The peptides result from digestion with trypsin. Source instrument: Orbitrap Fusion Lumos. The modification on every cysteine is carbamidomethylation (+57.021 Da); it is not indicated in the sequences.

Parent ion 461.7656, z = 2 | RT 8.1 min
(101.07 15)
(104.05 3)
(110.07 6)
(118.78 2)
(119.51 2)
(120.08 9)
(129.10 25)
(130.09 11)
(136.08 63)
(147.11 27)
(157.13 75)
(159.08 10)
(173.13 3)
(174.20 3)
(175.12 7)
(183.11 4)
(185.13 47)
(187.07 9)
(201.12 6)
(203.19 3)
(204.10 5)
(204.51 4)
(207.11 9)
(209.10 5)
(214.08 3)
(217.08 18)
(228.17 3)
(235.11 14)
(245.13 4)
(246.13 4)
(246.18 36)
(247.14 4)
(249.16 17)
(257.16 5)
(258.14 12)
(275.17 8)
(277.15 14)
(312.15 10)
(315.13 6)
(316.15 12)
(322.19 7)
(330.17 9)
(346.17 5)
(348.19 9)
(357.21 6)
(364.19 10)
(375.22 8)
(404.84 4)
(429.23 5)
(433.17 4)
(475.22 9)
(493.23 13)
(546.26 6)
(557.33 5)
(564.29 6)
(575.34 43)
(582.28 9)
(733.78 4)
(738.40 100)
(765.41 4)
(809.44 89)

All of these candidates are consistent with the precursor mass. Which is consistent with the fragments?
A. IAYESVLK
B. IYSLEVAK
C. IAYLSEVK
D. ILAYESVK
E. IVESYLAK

Best fit: C
The matched b and y ions number 6 for A, 4 for B, 8 for C, 3 for D and 3 for E.

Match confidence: almost certain, 99%
Ions assigned: 147.11 [y1]; 246.18 [y2]; 375.22 [y3]; 575.34 [y5]; 738.40 [y6]; 809.44 [y7]; 185.13 [b2]; 348.19 [b3]; 129.10 [y1-H2O]; 130.09 [y1-NH3]; 228.17 [y2-H2O]; 357.21 [y3-H2O]; 557.33 [y5-H2O]; 157.13 [a2]; 173.13 [internal-LS-CO]; 183.11 [internal-LS-H2O]; 201.12 [internal-LS]; 207.11 [internal-AY-CO]; 217.08 [internal-SE]; 235.11 [internal-AY]; 249.16 [internal-YL-CO]; 277.15 [internal-YL]; 312.15 [internal-LSE-H2O]; 316.15 [internal-SEV]; 330.17 [internal-LSE]; 346.17 [internal-YLS-H2O]; 364.19 [internal-YLS]; 429.23 [internal-LSEV]; 493.23 [internal-YLSE]; 136.08 [imm Y]